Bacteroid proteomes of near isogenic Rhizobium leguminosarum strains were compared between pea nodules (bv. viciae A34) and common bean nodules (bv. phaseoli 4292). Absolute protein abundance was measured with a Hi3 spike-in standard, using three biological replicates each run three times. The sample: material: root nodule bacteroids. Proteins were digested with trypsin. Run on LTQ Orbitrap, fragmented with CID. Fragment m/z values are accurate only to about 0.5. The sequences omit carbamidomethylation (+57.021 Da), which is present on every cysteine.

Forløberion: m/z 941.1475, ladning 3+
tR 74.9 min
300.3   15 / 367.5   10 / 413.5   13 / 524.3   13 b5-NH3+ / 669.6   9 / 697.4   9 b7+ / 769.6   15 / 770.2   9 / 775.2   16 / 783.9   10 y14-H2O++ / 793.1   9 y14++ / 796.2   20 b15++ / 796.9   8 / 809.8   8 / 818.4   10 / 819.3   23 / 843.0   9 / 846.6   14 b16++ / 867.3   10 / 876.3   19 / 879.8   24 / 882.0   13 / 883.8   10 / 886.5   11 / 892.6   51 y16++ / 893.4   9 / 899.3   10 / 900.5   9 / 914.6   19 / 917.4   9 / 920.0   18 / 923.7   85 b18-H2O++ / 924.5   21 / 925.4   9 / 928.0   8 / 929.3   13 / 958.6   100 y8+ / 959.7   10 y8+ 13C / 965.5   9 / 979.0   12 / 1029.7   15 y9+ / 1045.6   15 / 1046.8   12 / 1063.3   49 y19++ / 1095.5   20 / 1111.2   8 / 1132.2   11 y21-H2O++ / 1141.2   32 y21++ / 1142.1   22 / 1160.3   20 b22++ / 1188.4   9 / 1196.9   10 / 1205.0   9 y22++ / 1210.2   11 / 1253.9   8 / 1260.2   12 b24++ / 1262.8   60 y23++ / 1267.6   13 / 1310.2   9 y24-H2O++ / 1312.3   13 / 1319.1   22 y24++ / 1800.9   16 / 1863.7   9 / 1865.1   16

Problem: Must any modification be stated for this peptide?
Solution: None to report.

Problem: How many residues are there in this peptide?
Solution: Length: 26 residues.

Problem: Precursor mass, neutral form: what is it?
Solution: Neutral mass = 3 × (m/z − 1.00728) = 2820.421 Da.

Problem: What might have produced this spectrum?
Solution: ALIDQGVDILAQHTDTTAPMQVAEQR [99%]

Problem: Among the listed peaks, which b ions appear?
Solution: b7, b15, b16, b22 and b24.

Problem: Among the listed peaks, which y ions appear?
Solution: y8, y9, y14, y16, y19, y21, y22, y23 and y24.

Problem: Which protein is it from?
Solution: BMP family ABC transporter substrate-binding protein (DLJ82_0557, A0A2Z4YAA1, Rhizobium leguminosarum), residues 204 to 229 (shared; other genes: 1).